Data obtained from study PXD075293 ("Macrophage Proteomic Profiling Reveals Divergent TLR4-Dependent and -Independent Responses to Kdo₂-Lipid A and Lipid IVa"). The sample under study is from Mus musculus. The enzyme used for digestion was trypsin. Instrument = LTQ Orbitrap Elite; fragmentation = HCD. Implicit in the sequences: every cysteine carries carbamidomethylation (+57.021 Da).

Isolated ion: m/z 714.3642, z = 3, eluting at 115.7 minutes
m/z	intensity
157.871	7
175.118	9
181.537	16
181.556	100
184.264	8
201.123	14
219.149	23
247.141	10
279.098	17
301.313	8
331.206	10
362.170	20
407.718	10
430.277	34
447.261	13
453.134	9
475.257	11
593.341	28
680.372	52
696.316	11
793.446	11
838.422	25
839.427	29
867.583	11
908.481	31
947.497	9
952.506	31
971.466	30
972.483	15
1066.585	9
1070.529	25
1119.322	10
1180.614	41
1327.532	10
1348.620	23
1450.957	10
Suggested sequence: SPLQLTTDDVYDISYVVGR [98%]
Chemical formula: C95H149N23O33
Calculated mass: 2140.0688 Da
Intensity explained: 42%
Cleavages seen: 9 of 18
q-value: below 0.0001
Taxon: Mus musculus
Order taken from the database: S1-D9, V17-G18
Marked peaks:
- 175.118: y1+
- 201.123: internal IS
- 279.098: internal YD
- 331.206: y3+
- 430.277: y4+
- 593.341: y5+
- 680.372: y6+
- 793.446: y7+
- 838.422: b8-H2O+
- 908.481: y8+
- 971.466: b9+
- 1070.529: b10+
- 1348.620: b12+